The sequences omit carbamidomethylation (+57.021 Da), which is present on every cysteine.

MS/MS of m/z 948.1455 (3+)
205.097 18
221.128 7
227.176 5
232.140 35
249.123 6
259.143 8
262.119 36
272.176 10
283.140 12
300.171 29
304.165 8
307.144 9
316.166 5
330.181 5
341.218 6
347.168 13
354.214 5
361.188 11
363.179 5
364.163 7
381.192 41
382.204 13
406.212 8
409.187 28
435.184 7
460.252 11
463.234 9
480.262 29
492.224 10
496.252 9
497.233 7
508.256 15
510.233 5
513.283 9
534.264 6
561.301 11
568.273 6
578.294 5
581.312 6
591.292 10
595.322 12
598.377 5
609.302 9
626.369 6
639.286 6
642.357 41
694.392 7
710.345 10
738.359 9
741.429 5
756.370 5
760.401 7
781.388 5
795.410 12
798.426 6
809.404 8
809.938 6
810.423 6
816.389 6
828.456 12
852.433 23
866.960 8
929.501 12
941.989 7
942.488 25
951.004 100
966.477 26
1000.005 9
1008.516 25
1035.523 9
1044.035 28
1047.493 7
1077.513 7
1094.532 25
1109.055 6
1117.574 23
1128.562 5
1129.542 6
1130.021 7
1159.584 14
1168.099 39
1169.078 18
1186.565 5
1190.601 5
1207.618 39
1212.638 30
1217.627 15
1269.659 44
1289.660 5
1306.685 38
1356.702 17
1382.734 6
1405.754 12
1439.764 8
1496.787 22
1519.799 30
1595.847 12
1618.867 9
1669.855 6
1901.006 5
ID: GFGFVTFADPANVNVVLQNGPHTLDGR 99%
Modified residues: none
Elemental formula: C128H192N36O38
Calculated monoisotopic mass: 2841.4198 Da
Precursor error: -1.8 ppm
Matched intensity: 62%
Bond coverage: 22 of 26
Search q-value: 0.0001
Protein: RRM domain-containing protein (PSYICH_LOCUS1468, A0A9P0CKN0)
Location: 59-85
Precursor neutral mass: 2841.415 Da
Residues the ladder does not order: G1-F2, P10-A11, P21-H22, G26-R27
Assignments:
951.004: y18(2+)
381.192: a4
1207.618: y11
1168.099: y22(2+)
1306.685: y12
262.119: b3
232.140: y2
1519.799: y14
480.262: a5
409.187: b4
1044.035: y20(2+)
966.477: y9
1094.532: y10
1008.516: y19(2+)
1117.574: y21(2+)
852.433: y8
205.097: b2
508.256: b5
1217.627: y23(2+)
1159.584: y22-17(2+)
347.168: y3
595.322: internal-PANVNV
795.410: y7
1405.754: y13
283.140: internal-PAN
460.252: y4
561.301: y5
591.292: b6-18
738.359: b7-18
1000.005: y19-17(2+)
1035.523: y20-17(2+)
609.302: b6
496.252: internal-PANVN
1618.867: y15
809.404: b8-18
866.960: y16(2+)
304.165: internal-GFV
221.128: internal-TF-28
760.401: y14(2+)
1077.513: y10-17
249.123: internal-TF
581.312: a6
341.218: internal-VLQ
1109.055: y21-17(2+)
809.938: y15(2+)
1289.660: y12-17
1901.006: y18
756.370: b7
1190.601: y11-17

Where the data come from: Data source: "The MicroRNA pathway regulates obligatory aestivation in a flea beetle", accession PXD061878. The analysed material came from Psylliodes chrysocephalus. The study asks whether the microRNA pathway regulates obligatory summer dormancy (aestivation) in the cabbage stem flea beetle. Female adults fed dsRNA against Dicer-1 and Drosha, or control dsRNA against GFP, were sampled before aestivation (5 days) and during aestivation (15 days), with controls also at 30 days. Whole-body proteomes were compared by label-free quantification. Sample conditions: material: whole body, adult females (pool of 4). Peptides were generated by digestion with trypsin. Instrument: Q Exactive, HCD.